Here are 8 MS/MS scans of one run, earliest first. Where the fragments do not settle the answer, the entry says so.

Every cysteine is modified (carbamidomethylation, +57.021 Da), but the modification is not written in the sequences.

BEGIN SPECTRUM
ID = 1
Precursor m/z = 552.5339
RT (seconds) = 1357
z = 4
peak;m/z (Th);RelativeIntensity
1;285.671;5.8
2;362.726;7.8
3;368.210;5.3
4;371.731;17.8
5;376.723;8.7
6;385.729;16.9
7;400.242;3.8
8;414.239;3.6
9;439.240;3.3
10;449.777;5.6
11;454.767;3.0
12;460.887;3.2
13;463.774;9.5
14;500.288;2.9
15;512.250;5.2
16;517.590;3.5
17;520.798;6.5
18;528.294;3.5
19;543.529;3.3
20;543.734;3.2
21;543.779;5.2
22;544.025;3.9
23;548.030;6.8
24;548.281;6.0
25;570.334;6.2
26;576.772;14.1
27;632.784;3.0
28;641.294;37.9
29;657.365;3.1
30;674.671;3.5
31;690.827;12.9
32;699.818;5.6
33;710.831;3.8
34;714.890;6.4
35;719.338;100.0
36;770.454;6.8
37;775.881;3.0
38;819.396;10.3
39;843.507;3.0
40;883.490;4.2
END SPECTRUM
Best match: GKRLDSIGVENTEENRRAY
P(correct): 0.90
Precursor mass error: -1.2 ppm
Observed mass: 2206.106 Da
Cleavage: one end was not made by the enzyme
Peak identities:
285.671,b5^2
376.723,b7-H2O^2
385.729,b7^2
414.239,b8^2
454.767,b9-H2O^2
460.887,y11^3
463.774,b9^2
517.590,y13^3
528.294,b10^2
548.030,prec-H2O^4
548.281,prec-H2O^4+i
570.334,b5
576.772,y9^2
632.784,y10-NH3^2
641.294,y10^2
657.365,b6
674.671,y17^3
690.827,y11^2
710.831,y12-NH3^2
719.338,y12^2
770.454,b7
775.881,y13^2
819.396,y14^2

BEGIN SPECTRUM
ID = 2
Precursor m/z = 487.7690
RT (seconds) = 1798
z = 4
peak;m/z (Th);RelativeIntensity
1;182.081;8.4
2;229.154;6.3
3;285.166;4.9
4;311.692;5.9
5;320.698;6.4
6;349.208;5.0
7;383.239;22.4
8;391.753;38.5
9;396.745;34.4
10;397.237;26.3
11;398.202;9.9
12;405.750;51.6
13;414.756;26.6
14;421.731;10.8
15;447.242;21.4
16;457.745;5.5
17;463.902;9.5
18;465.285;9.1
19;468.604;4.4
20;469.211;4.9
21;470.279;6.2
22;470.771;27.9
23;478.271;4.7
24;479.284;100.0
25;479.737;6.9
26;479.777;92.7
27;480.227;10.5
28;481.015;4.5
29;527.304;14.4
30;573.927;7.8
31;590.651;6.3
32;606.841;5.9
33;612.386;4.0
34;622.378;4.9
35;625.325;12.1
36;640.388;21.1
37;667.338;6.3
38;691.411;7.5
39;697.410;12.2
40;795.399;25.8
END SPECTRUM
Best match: AREIAGHPSVAAHLNKLY picked at isotope +1
P(correct): 0.30
Other contenders: other - 0.70
Observed mass: 1947.047 Da (M+1 peak)
Peak identities:
182.081,y1
470.279,b4
606.841,y11^2

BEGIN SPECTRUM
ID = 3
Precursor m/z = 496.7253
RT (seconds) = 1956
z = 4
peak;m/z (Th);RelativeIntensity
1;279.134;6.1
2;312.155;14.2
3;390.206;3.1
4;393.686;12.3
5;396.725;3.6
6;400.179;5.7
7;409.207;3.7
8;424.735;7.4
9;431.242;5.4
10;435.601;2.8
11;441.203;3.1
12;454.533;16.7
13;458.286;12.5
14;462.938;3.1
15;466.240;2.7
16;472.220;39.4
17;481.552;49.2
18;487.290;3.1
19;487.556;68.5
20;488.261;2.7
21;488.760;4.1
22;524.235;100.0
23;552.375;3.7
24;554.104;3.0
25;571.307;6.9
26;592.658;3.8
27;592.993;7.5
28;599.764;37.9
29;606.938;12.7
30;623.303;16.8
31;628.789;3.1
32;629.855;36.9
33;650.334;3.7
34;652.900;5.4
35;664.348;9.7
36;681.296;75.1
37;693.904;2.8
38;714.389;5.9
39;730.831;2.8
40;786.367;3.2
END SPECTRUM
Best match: KKGTDPEDDPDYVDDKF
P(correct): 0.90
Precursor mass error: -1.2 ppm
Observed mass: 1982.872 Da
Cleavage: one end was not made by the enzyme
Peak identities:
312.155,y5^2
393.686,y6^2
400.179,b11^3
409.207,y3
454.533,b12^3
487.556,b13^3
524.235,y4
599.764,b11^2
606.938,b16^3
623.303,y5
681.296,b12^2
730.831,b13^2
786.367,y6

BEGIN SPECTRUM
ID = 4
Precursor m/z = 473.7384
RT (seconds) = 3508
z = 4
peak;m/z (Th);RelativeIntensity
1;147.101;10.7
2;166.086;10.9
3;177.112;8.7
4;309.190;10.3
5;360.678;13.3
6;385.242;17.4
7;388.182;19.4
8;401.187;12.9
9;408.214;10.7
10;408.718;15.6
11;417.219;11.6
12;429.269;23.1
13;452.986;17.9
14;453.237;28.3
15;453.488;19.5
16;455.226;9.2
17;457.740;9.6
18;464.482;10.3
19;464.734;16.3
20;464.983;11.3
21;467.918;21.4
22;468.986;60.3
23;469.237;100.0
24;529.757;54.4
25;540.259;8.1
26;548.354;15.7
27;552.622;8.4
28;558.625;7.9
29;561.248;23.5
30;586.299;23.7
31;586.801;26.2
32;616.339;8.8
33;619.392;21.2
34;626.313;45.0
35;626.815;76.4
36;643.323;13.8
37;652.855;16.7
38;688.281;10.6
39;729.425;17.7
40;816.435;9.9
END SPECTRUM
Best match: AM[+15.9949]RFPTIGFDKAAMRY picked at isotope +1
P(correct): 0.60
Other contenders: other - 0.40
Observed mass: 1890.924 Da (M+1 peak)
Peak identities:
360.678,b6^2
408.214,b7-H2O^2
408.718,b7-H2O^2+i
417.219,b7^2
468.986,prec-H2O^4
469.237,prec-NH3^4
529.757,y9^2
540.259,y4
586.299,y10^2
586.801,y10^2+i

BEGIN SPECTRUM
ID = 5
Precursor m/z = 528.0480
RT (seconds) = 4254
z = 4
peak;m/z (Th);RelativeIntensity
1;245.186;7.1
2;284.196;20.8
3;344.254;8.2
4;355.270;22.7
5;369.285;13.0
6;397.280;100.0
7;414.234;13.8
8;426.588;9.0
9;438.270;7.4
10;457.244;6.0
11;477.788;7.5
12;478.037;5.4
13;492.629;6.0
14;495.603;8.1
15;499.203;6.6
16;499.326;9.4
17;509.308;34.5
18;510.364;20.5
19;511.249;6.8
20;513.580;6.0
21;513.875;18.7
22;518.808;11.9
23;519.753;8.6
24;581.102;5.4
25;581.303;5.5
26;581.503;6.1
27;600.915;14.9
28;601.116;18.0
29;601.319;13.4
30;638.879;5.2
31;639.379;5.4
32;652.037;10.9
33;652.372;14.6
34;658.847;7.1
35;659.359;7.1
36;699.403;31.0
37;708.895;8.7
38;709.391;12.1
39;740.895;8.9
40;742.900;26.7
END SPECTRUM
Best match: none found
Observed mass: 2108.163 Da

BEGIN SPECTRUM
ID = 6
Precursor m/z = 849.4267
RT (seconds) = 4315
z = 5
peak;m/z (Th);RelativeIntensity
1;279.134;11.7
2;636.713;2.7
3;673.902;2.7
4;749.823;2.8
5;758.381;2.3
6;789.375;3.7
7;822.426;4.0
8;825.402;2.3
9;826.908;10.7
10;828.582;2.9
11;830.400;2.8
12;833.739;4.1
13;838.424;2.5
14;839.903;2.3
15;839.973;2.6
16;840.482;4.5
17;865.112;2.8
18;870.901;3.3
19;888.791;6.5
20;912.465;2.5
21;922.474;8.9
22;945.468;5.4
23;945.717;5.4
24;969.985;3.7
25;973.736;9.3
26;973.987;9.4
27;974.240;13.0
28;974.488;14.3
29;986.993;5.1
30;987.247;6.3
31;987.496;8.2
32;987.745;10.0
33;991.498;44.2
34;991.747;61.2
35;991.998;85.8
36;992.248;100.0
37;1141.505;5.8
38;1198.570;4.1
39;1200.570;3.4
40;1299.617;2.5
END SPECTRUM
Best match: VVIGVDENDQNAAKNNKGSVEAIVQATPDEVSSENRLAPY picked at isotope +2
P(correct): 0.30
Other contenders: other - 0.70
Observed mass: 4242.097 Da (M+2 peak)
Peak identities:
279.134,y2
789.375,y14^2
822.426,b24^3
865.112,b25^3
888.791,b26^3
922.474,b27^3

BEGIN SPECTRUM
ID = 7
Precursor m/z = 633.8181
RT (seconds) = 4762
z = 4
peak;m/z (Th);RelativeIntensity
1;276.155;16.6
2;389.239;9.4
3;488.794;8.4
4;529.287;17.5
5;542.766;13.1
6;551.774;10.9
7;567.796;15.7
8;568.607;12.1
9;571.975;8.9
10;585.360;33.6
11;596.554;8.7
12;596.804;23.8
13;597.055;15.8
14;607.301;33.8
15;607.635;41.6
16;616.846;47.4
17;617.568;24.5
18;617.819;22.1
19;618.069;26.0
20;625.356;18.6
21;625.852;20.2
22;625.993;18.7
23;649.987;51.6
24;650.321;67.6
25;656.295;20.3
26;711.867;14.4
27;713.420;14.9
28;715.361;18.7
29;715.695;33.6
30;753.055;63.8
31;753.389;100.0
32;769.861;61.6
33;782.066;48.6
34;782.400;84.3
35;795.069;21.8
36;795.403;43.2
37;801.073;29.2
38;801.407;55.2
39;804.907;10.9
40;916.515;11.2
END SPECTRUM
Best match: SM[+15.9949]QRHPGIWPRPEDWLPARW picked at isotope +1
P(correct): 0.90
Observed mass: 2531.243 Da (M+1 peak)
Peak identities:
529.287,y4
568.607,b14^3
617.568,prec-CH4SO^4
617.819,prec-CH4SO^4+i
618.069,prec-CH4SO^4+2i
625.993,y15^3
656.295,b5
711.867,y11^2
804.907,y12^2

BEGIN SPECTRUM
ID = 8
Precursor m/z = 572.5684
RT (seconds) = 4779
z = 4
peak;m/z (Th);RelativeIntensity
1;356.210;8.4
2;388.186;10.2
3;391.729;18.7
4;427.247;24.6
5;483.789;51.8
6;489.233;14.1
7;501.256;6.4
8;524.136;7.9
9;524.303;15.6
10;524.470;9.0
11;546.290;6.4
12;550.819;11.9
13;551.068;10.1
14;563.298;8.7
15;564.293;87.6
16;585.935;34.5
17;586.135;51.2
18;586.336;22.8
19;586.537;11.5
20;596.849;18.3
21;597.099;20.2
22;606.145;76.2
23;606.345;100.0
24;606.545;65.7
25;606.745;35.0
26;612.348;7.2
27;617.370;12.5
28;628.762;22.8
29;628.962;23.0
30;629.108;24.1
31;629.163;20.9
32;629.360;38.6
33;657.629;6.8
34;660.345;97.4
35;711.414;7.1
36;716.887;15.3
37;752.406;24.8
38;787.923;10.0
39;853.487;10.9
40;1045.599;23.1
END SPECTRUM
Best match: RAELAAVAALPDAELEKATKAF picked at isotope +2
P(correct): 0.60
Other contenders: other - 0.40
Observed mass: 2286.244 Da (M+2 peak)
Peak identities:
356.210,b7^2
391.729,b8^2
427.247,b9^2
483.789,b10^2
612.348,b6
660.345,y12^2
711.414,b7
716.887,y13^2
752.406,y14^2
787.923,y15^2
853.487,b9

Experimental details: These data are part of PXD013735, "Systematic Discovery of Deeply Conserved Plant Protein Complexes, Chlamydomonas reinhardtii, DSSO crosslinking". The origin of the sample is Chlamydomonas reinhardtii. Proteins were digested with chymotrypsin. Which instrument and fragmentation? Orbitrap Fusion Lumos and CID.